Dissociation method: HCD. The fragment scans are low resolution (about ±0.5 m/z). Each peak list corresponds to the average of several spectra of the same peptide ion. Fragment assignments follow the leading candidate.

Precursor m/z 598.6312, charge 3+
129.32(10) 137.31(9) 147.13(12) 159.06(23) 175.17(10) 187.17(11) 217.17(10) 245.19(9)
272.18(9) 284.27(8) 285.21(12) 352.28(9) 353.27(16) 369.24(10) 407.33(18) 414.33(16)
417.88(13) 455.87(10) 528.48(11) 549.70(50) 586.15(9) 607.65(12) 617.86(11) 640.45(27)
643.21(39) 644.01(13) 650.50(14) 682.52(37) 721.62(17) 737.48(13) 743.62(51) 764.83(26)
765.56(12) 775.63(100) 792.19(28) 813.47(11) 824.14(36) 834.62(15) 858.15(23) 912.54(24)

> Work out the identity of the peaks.
175.17: y1 +R
272.18: y2 +P
414.33: y4 +AA
640.45: y6 +PE
737.48: y7 +P
369.24: y7++
834.62: y8 +P
417.88: y8++
682.52: y12++
775.63: y13++ +W
824.14: y14++ +P
549.70: y14+++
245.19: b2 +FP
813.47: b6
407.33: b6++
217.17: a2
159.06: immonium W

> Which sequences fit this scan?
FPWERPM[Oxidation]PPPEAAPR [0.99]

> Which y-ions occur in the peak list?
y1, y2, y4, y6, y7, y8, y12, y13 and y14.

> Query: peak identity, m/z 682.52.
m/z 682.52: y12++, the last 12 residues (ERPMPPPEAAPR), charge 2+.

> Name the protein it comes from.
CRM-domain containing factor CFM3, chloroplastic/mitochondrial (CFM3, A7XN92), residues 142 to 156.